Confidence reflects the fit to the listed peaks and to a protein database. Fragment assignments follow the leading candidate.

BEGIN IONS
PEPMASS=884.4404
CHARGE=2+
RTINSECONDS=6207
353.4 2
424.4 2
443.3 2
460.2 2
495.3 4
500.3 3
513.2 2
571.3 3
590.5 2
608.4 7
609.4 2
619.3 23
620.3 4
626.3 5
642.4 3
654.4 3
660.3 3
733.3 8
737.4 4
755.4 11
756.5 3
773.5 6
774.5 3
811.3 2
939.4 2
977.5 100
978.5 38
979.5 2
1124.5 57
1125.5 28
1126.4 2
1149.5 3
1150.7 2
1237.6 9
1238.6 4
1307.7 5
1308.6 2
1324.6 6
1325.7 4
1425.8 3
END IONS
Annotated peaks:
* 513.2 = b6-H2O
* 619.3 = y5
* 620.3 = y5 iso1
* 626.3 = b7-H2O
* 733.3 = y6
* 773.5 = b8-H2O
* 774.5 = b8-H2O iso1
* 977.5 = y8
* 978.5 = y8 iso1
* 1124.5 = y9
* 1125.5 = y9 iso1
* 1149.5 = b11
* 1237.6 = y10
* 1238.6 = y10 iso1
* 1307.7 = y11-NH3
* 1308.6 = y11-NH3 iso1
* 1324.6 = y11
* 1325.7 = y11 iso1
* 1425.8 = y12
Sequences that fit:
* IGATTSIFPFNPRMSE [near certain]
Formula: C79H122N20O24S | Error: +0.1 ppm | Cleavages seen: 7 of 15 | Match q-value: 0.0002 | Organism: Schizosaccharomyces pombe | Observed mass: 1766.866 Da | Stretches of unproven order: I1-T4, P9-F10, P12-E16

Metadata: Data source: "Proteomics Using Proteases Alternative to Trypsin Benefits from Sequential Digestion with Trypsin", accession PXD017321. Material from Schizosaccharomyces pombe OY26 was analysed. The study compares proteases alternative to trypsin (elastase, AspN, GluC, chymotrypsin, proteinase K), alone or in sequential digestion with trypsin, for protein identification and sequence coverage in fission yeast whole cell lysates. The runs deposited here are replicate digests of one lysate with AspN or GluC. Sample conditions: strain: oy26; material: whole cell lysate; extract: in-gel digest with GluC. Cleaved with Glu-C. Spectra were acquired by CID fragmentation; the instrument was LTQ Orbitrap Elite. Fragment masses are of low resolution, good to about 0.5 m/z.